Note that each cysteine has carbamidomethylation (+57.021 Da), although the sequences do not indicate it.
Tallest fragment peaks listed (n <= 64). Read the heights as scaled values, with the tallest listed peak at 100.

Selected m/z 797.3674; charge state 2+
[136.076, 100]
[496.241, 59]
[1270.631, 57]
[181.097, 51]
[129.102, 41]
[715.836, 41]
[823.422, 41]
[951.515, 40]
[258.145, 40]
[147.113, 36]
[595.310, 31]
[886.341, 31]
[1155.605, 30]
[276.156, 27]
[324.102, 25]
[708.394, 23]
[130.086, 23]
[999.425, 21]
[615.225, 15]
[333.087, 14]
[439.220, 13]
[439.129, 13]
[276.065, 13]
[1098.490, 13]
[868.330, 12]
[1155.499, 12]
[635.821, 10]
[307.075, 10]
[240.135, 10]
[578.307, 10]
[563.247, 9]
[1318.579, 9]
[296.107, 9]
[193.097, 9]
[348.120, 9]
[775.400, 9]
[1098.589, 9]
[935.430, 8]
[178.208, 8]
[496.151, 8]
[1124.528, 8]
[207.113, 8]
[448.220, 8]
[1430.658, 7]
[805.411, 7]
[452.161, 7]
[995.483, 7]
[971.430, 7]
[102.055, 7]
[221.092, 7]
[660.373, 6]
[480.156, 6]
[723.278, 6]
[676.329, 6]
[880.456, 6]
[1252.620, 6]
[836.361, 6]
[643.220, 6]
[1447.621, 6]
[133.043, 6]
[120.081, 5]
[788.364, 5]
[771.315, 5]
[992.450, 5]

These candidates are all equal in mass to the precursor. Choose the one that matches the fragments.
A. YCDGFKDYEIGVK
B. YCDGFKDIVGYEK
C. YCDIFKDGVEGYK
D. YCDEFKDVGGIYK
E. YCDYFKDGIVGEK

B - YCDGFKDIVGYEK. Count of matched b and y ions: 18 for A, 25 for B, 15 for C, 10 for D and 12 for E.

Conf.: 0.99
Peak assignments:
imm(E): 102.055
imm(F): 120.081
y1-H2O: 129.102
y1-NH3: 130.086
imm(C(cam)): 133.043
imm(Y): 136.076
y1: 147.113
GY-CO internal: 193.097
GY internal: 221.092
y2-H2O: 258.145
CD internal: 276.065
y2: 276.156
a2: 296.107
b2: 324.102
CDG internal: 333.087
b3: 439.129
y3: 439.220
DGFK internal: 448.220
CDGF internal: 480.156
b4: 496.151
y4: 496.241
y10++: 578.307
y5: 595.310
a5: 615.225
y11++: 635.821
b5: 643.220
y6: 708.394
y12++: 715.836
b6: 771.315
precursor-H2O++: 788.364
y7-H2O: 805.411
y7: 823.422
b7-H2O: 868.330
b7: 886.341
y8: 951.515
a8: 971.430
b8: 999.425
b9: 1098.490
y9: 1098.589
y10: 1155.605
y11-H2O: 1252.620
y11: 1270.631
b11: 1318.579
y12: 1430.658
b12: 1447.621